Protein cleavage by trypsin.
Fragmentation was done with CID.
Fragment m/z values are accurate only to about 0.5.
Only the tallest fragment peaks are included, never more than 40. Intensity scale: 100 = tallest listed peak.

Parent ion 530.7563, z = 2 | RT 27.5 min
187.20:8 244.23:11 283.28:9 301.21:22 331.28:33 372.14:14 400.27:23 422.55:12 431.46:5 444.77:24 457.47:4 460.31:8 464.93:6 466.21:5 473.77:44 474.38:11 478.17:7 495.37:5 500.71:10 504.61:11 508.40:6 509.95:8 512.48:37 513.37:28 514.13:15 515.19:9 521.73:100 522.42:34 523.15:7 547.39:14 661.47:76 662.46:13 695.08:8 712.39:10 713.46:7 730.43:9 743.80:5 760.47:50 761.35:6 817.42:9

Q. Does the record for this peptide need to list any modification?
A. No, there is none to report.

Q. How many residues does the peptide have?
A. It has 10 residues.

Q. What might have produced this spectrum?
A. GGWVNSESPK (99%)

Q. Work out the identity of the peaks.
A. {"y2": 244.23, "b3-18": 283.28, "b3": 301.21, "y3": 331.28, "b4": 400.27, "y4": 460.31, "y8-18^2": 464.93, "y8^2": 473.77, "precursor-18^2": 521.73, "y5": 547.39, "y6": 661.47, "y6 M+1": 662.46, "b7-18": 712.39, "b7": 730.43, "y7": 760.47, "y7 M+1": 761.35, "b8": 817.42}

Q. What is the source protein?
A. Beta-glucosidase (SAMN02745229_02989, A0A1M6ANQ8, Butyrivibrio fibrisolvens), residues 127 to 136.

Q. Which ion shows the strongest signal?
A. Ion: precursor-18^2. m/z: 521.73. Corresponds to the whole peptide after loss of water.